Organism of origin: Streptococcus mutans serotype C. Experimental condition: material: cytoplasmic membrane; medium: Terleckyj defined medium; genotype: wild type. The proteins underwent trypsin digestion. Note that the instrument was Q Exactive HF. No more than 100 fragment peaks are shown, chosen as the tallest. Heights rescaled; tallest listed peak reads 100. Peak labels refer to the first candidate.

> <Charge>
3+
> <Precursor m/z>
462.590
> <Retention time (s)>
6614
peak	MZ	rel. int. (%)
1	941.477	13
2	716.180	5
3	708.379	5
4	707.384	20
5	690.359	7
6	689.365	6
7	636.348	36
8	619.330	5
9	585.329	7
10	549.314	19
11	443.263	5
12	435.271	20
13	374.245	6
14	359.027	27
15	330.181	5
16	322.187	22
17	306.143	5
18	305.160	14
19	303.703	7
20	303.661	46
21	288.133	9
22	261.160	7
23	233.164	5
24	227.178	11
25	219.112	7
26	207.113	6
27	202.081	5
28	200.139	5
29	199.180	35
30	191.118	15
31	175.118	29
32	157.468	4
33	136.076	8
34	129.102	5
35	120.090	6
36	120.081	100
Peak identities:
y1	175.118
y2	322.187
y3	435.271
y4	549.314
y5	636.348
y6	707.384
y8	941.477
b2	227.178
b3	374.245
y2-NH3	305.160
y6-H2O	689.365
y6-NH3	690.359
a2	199.180
internal FA-CO	191.118
internal SN	202.081
internal FA	219.112
internal IF-CO	233.164
internal IF	261.160
internal FAS-H2O	288.133
internal FAS	306.143
imm(F)	120.081
Sequence: IIFASFASNIFR, 99%
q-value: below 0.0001
Protein match: Ribonuclease J (rnj, A0AAX1K145)
Location: 228-239
Measured neutral mass: 1384.748 Da